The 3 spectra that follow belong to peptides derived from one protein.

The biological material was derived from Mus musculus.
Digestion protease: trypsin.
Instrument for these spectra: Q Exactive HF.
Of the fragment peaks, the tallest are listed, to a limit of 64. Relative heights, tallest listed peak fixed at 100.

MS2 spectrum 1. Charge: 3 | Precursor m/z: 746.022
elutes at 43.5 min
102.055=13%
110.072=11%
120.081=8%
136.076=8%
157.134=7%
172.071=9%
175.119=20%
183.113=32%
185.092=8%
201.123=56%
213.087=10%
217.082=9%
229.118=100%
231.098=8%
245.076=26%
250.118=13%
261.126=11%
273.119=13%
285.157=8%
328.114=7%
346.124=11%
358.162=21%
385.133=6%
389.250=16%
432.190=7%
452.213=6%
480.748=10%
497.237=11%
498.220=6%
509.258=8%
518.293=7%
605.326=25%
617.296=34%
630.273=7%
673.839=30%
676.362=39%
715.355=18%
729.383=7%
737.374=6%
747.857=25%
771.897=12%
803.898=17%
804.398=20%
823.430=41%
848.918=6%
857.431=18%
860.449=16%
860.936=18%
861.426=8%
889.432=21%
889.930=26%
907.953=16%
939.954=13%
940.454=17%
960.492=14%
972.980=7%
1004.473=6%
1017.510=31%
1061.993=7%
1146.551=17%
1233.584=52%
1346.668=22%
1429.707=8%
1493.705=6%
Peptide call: LDETGNLM[Oxidation]ISEGHFASETIR (0.99)
Peak labels:
102.055=13% (imm E)
110.072=11% (imm H)
120.081=8% (imm F)
136.076=8% (n/a)
157.134=7% (n/a)
172.071=9% (internal GN)
175.119=20% (y1)
183.113=32% (n/a)
185.092=8% (n/a)
201.123=56% (a2)
213.087=10% (internal ET-H2O)
217.082=9% (internal SE)
229.118=100% (b2)
231.098=8% (internal ET)
245.076=26% (internal DE)
250.118=13% (n/a)
261.126=11% (internal LM[Oxidation])
273.119=13% (internal TGN)
285.157=8% (internal GNL)
328.114=7% (internal DET-H2O)
346.124=11% (internal DET)
358.162=21% (b3)
385.133=6% (n/a)
389.250=16% (y3)
432.190=7% (internal GNLM[Oxidation])
452.213=6% (n/a)
480.748=10% (y8++)
497.237=11% (n/a)
498.220=6% (b5-H2O)
509.258=8% (y9++)
518.293=7% (y4)
605.326=25% (y5)
617.296=34% (y11++)
630.273=7% (b6)
673.839=30% (y12++)
676.362=39% (y6)
715.355=18% (n/a)
729.383=7% (n/a)
737.374=6% (n/a)
747.857=25% (n/a)
771.897=12% (y14-CH4SO++)
803.898=17% (y14++)
804.398=20% (y14++ iso1)
823.430=41% (y7)
848.918=6% (n/a)
857.431=18% (y16-CH4SO++)
860.449=16% (n/a)
860.936=18% (n/a)
861.426=8% (n/a)
889.432=21% (y16++)
889.930=26% (y16++ iso1)
907.953=16% (y17-CH4SO++)
939.954=13% (y17++)
940.454=17% (y17++ iso1)
960.492=14% (y8)
972.980=7% (n/a)
1004.473=6% (y18++)
1017.510=31% (y9)
1061.993=7% (y19++)
1146.551=17% (y10)
1233.584=52% (y11)
1346.668=22% (y12)
1429.707=8% (y13-CH4SO)
1493.705=6% (y13)

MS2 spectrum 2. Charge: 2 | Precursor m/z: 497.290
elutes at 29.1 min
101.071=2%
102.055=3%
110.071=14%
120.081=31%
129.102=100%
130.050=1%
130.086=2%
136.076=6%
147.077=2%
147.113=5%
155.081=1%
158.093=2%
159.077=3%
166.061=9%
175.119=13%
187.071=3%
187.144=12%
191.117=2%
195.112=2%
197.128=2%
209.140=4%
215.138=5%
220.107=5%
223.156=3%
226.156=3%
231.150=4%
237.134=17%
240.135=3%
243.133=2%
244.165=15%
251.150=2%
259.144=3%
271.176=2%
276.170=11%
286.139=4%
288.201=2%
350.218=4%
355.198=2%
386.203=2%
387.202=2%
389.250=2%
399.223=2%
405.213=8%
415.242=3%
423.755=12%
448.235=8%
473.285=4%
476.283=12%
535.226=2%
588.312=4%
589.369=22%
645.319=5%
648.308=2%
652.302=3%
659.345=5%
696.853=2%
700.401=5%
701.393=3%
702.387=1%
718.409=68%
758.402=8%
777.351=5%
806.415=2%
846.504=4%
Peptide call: FKELSTLR (0.99)
Peak labels:
101.071=2% (n/a)
102.055=3% (imm E)
110.071=14% (n/a)
120.081=31% (imm F)
129.102=100% (n/a)
130.050=1% (n/a)
130.086=2% (n/a)
136.076=6% (n/a)
147.077=2% (n/a)
147.113=5% (n/a)
155.081=1% (n/a)
158.093=2% (y1-NH3)
159.077=3% (n/a)
166.061=9% (n/a)
175.119=13% (y1)
187.071=3% (n/a)
187.144=12% (internal TL-CO)
191.117=2% (n/a)
195.112=2% (n/a)
197.128=2% (internal TL-H2O)
209.140=4% (n/a)
215.138=5% (internal TL)
220.107=5% (n/a)
223.156=3% (n/a)
226.156=3% (n/a)
231.150=4% (n/a)
237.134=17% (n/a)
240.135=3% (n/a)
243.133=2% (internal EL)
244.165=15% (n/a)
251.150=2% (n/a)
259.144=3% (b2-NH3)
271.176=2% (y2-NH3)
276.170=11% (b2)
286.139=4% (n/a)
288.201=2% (y2)
350.218=4% (n/a)
355.198=2% (n/a)
386.203=2% (n/a)
387.202=2% (b3-H2O)
389.250=2% (y3)
399.223=2% (n/a)
405.213=8% (b3)
415.242=3% (y7-NH3++)
423.755=12% (y7++)
448.235=8% (n/a)
473.285=4% (n/a)
476.283=12% (y4)
535.226=2% (n/a)
588.312=4% (n/a)
589.369=22% (y5)
645.319=5% (n/a)
648.308=2% (n/a)
652.302=3% (n/a)
659.345=5% (n/a)
696.853=2% (n/a)
700.401=5% (y6-H2O)
701.393=3% (n/a)
702.387=1% (n/a)
718.409=68% (y6)
758.402=8% (n/a)
777.351=5% (n/a)
806.415=2% (n/a)
846.504=4% (y7)
Likely also present: DAFADAVQR (2+, m/z 496.74): b2 187.071, y4 473.285, y5 588.312, y6 659.345, y7 806.415

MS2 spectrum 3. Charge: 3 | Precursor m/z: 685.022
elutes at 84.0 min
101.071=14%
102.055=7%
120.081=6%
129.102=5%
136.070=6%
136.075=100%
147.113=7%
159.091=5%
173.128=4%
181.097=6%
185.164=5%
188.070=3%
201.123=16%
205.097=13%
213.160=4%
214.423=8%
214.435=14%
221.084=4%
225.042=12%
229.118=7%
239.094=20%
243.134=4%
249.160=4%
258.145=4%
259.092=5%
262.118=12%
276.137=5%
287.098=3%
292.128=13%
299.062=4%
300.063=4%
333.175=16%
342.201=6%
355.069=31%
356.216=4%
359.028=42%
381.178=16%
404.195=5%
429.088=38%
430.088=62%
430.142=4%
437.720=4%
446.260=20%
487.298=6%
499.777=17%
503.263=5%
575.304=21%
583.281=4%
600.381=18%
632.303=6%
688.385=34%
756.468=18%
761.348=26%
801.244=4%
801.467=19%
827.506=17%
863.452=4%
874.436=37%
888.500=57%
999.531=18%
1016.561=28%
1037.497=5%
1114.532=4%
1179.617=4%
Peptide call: M[Oxidation]KQVEELYQSLLELGEK (0.99)
Peak labels:
101.071=14% (imm Q)
102.055=7% (imm E)
120.081=6% (n/a)
129.102=5% (y1-H2O)
136.070=6% (n/a)
136.075=100% (imm Y)
147.113=7% (y1)
159.091=5% (n/a)
173.128=4% (internal SL-CO)
181.097=6% (n/a)
185.164=5% (n/a)
188.070=3% (n/a)
201.123=16% (internal SL)
205.097=13% (n/a)
213.160=4% (n/a)
214.423=8% (n/a)
214.435=14% (n/a)
221.084=4% (n/a)
225.042=12% (n/a)
229.118=7% (internal VE)
239.094=20% (n/a)
243.134=4% (internal EL)
249.160=4% (n/a)
258.145=4% (y2-H2O)
259.092=5% (internal EE)
262.118=12% (n/a)
276.137=5% (b2)
287.098=3% (n/a)
292.128=13% (internal YQ)
299.062=4% (n/a)
300.063=4% (n/a)
333.175=16% (y3)
342.201=6% (n/a)
355.069=31% (n/a)
356.216=4% (internal LLE)
359.028=42% (n/a)
381.178=16% (b6++)
404.195=5% (b3)
429.088=38% (n/a)
430.088=62% (n/a)
430.142=4% (n/a)
437.720=4% (b7++)
446.260=20% (y4)
487.298=6% (n/a)
499.777=17% (y9-H2O++)
503.263=5% (b4)
575.304=21% (y5)
583.281=4% (b9++)
600.381=18% (n/a)
632.303=6% (b5)
688.385=34% (y6)
756.468=18% (n/a)
761.348=26% (b6)
801.244=4% (n/a)
801.467=19% (y7)
827.506=17% (n/a)
863.452=4% (n/a)
874.436=37% (b7)
888.500=57% (y8)
999.531=18% (y9-NH3)
1016.561=28% (y9)
1037.497=5% (b8)
1114.532=4% (n/a)
1179.617=4% (y10)

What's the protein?
Spectrin alpha chain, non-erythrocytic 1 (Sptan1, P16546).